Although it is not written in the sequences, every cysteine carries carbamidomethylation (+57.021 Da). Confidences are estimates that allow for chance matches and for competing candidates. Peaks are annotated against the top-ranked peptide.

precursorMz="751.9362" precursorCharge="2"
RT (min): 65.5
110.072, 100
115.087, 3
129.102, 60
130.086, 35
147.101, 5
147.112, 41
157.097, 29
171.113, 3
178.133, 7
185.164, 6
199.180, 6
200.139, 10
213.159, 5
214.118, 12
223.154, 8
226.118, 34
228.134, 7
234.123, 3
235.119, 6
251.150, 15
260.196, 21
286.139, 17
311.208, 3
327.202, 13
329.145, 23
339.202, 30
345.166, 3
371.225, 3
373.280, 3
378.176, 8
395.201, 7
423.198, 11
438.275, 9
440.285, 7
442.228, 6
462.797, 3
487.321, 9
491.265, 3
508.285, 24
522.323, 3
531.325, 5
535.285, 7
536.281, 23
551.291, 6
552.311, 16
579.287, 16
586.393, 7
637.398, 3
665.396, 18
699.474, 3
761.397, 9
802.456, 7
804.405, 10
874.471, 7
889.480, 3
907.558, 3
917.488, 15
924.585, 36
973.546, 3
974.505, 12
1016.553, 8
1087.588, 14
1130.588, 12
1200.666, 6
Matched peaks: 147.112 y1; 260.196 y2; 373.280 y3; 487.321 y4; 586.393 y5; 699.474 y6; 924.585 y8; 462.797 y8²⁺; 531.325 y9²⁺; 157.097 b1; 214.118 b2; 329.145 b3; 442.228 b4; 579.287 b5; 804.405 b7; 917.488 b8; 1016.553 b9; 1130.588 b10; 130.086 y1-NH3; 907.558 y8-NH3; 129.102 a1; 551.291 a5; 185.164 int IV-CO; 200.139 int NL-CO; 213.159 int IV; 223.154 int LH-CO; 226.118 int PQ; 228.134 int NL; 235.119 int HP; 251.150 int LH; 286.139 int GDL; 327.202 int IVN; 339.202 int PQI; 423.198 int GDLH; 440.285 int IVNL; 552.311 int PQIVN; 665.396 int PQIVNL; 110.072 imm H
Candidate: [+43.0058]-IGDLHPQIVNLLK
Confidence: fairly confident, 90%
Chemical formula: C68H115N19O19; Calculated monoisotopic mass: 1501.8617 Da; Cleavages seen: 11 of 12; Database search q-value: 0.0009; Protein: Collagen alpha-3(VI) chain (COL6A3, P12111); Position in protein: 1002-1014; Order not shown by the fragments: P6-Q7

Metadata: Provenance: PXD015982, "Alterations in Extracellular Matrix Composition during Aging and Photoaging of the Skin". The sample derives from Homo sapiens. Conditions of this sample: material: skin, inner arm (sun-protected). Proteins were digested with trypsin. Data acquired on LTQ Orbitrap Velos.